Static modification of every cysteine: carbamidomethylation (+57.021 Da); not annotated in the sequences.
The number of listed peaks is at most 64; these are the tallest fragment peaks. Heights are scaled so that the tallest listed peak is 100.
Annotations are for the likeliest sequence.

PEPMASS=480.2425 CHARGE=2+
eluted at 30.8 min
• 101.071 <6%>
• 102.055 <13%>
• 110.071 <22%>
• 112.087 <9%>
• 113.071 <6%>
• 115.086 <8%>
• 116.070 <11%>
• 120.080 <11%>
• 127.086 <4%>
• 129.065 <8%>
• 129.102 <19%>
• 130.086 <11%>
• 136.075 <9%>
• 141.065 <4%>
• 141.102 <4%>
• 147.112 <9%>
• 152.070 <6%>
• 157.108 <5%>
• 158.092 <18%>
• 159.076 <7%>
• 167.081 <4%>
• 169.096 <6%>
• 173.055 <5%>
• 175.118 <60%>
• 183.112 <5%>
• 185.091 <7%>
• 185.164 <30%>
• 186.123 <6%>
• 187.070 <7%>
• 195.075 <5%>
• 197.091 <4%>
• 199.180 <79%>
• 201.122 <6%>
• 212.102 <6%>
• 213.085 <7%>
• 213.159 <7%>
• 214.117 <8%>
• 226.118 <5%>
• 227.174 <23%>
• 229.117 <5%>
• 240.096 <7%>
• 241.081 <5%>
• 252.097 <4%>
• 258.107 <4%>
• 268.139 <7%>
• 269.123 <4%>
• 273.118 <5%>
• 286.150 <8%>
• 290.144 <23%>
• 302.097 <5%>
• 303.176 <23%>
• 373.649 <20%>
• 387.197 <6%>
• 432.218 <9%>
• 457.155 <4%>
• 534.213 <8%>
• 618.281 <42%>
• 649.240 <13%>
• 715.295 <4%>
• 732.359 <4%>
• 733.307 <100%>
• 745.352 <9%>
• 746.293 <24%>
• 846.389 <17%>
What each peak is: 175.118 -> y1, 432.218 -> y4, 618.281 -> y6, 733.307 -> y7, 846.389 -> y8, 227.174 -> b2, 157.108 -> y1-H2O, 158.092 -> y1-NH3, 715.295 -> y7-H2O, 199.180 -> a2, 159.076 -> int. DA-CO, 173.055 -> int. DG, 187.070 -> int. DA, 201.122 -> int. LD-CO, 229.117 -> int. LD, 240.096 -> int. GEA-H2O, 258.107 -> int. GEA, 302.097 -> int. DAD, 102.055 -> E immonium, 112.087 -> R-NH3 immonium
Peptide: LLDADGEAR, 0.90
PTMs: none
Precursor mass error: -1.6 ppm
Matched intensity: 51%
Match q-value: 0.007
Measured neutral mass: 958.470 Da
Order taken from the database: A4-D5, G6-A8

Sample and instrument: The protein sample was treated with trypsin for digestion. Run on Q Exactive, fragmented with HCD.